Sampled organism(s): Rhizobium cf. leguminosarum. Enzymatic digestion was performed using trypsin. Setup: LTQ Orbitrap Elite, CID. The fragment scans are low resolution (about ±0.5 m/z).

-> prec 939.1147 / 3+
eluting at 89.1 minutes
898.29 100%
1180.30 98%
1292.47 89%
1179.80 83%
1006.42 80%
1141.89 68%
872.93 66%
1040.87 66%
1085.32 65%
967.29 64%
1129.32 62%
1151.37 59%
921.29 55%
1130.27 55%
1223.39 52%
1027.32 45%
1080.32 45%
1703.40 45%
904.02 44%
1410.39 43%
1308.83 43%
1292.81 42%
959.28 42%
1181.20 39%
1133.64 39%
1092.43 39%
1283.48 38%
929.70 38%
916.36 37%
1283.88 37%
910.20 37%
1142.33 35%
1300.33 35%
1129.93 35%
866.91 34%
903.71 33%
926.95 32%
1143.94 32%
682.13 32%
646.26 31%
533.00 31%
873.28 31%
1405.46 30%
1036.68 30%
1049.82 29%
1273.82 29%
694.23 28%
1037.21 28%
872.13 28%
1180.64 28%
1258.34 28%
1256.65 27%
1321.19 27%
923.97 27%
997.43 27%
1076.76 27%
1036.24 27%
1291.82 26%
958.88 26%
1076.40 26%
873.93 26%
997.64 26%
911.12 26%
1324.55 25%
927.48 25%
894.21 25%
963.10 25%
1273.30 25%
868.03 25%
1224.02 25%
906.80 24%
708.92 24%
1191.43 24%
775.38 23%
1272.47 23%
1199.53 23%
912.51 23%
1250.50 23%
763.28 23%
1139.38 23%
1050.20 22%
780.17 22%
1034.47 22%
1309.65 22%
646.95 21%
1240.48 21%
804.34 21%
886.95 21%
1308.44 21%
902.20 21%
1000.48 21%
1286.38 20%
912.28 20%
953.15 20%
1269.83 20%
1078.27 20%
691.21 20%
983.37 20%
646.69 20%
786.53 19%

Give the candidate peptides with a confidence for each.
- HLEENVAAVDITLSNEEFSALDGEGR: 0.99

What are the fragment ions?
ion	m/z
y5	533.00
y6	646.26
b12²⁺	646.95
b13-H2O²⁺ or a6	694.23
y8	804.34
b17-H2O²⁺	923.97
y17²⁺	926.95
b18-H2O²⁺	997.43
b18²⁺	1006.42
b19²⁺	1049.82
b20-H2O²⁺	1076.40
b10	1078.27
y10	1080.32
b20²⁺	1085.32
b21²⁺	1141.89
b11 or y11-H2O	1191.43
b22²⁺	1199.53
y24²⁺ or b24-H2O²⁺	1283.48
b24²⁺	1292.81
b25²⁺	1321.19
b13	1405.46
y13	1410.39

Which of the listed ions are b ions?
b10, b12, b13, b18, b19, b20, b21, b22, b24 and b25.